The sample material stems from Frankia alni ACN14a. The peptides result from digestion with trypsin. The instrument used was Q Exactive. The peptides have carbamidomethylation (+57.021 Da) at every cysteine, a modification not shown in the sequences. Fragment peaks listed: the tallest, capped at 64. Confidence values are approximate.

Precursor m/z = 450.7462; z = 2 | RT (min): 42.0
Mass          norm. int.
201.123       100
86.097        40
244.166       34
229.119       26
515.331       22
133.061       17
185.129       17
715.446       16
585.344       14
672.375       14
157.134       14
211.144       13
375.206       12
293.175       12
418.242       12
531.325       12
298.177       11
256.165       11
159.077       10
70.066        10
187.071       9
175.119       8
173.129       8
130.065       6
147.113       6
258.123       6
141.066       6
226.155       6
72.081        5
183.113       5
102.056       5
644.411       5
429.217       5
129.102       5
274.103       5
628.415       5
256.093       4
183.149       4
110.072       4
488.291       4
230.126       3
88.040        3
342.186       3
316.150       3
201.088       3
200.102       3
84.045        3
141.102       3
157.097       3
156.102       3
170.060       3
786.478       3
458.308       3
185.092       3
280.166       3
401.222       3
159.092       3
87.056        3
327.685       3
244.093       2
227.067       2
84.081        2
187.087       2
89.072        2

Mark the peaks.
147.113 [y1], 244.166 [y2], 375.206 [y3], 488.291 [y4], 585.344 [y5], 293.175 [y5 2+], 672.375 [y6], 229.119 [b2], 316.150 [b3], 129.102 [y1-H2O], 226.155 [y2-H2O], 327.685 [y6-H2O 2+], 88.040 [a1], 201.123 [a2], 157.097 [int. SP-CO], 183.149 [int. PI-CO], 185.092 [int. SP], 211.144 [int. PI], 280.166 [int. LSP-H2O], 298.177 [int. LSP], 342.186 [int. PIM], 429.217 [int. SPIM], 70.066 [P immonium], 84.081 [K-NH3 immonium], 86.097 [L/I immonium]

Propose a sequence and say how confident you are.
DLSPIMPK [confident]
Likely interfering peptide: LAALLGVSR, 2+, precursor 450.29. Ions: 175.119 [y1], 185.129 [b2], 256.165 [b3], 418.242 [y4], 531.325 [y5], 644.411 [y6], 715.446 [y7]